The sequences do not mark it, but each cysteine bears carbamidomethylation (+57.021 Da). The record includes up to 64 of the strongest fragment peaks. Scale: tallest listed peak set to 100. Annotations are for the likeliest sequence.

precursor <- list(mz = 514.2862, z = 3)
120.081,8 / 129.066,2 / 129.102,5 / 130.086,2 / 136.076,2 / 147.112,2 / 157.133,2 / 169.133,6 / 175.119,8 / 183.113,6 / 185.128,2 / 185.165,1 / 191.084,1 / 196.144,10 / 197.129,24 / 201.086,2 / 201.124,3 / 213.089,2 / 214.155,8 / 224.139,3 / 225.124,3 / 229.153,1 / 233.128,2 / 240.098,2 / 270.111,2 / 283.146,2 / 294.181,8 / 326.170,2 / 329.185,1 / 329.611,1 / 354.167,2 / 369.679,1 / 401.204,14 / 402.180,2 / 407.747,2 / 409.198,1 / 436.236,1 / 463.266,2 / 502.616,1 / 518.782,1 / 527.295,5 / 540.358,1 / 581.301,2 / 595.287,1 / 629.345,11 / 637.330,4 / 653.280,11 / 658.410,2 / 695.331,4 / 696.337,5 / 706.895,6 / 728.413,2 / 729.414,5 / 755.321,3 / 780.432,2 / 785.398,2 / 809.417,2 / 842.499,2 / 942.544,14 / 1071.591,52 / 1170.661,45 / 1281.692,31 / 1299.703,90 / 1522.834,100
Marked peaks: y1 175.119; y6^2+ 407.747; y7 942.544; y8 1071.591; y9 1170.661; y10 1299.703; y11^2+ 706.895; y4-NH3 540.358; y7-NH3^2+ 463.266; y8-H2O^2+ 527.295; y10-H2O 1281.692; b2-H2O 224.139; b2-NH3 225.124; b3-NH3 354.167; b5-H2O 581.301; a2 214.155
Proposed peptide: QIEVEQQEILRR, probability 99%
Mods: none
Calculated monoisotopic mass: 1539.8369 Da
Share of listed intensity explained: 50%
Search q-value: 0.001

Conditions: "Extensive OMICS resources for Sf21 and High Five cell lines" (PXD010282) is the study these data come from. Species in the dataset: Spodoptera frugiperda and Trichoplusia ni. The enzyme used for digestion was trypsin. Multiply charged fragments may be listed at their singly charged m/z, since the data were charge-deconvoluted.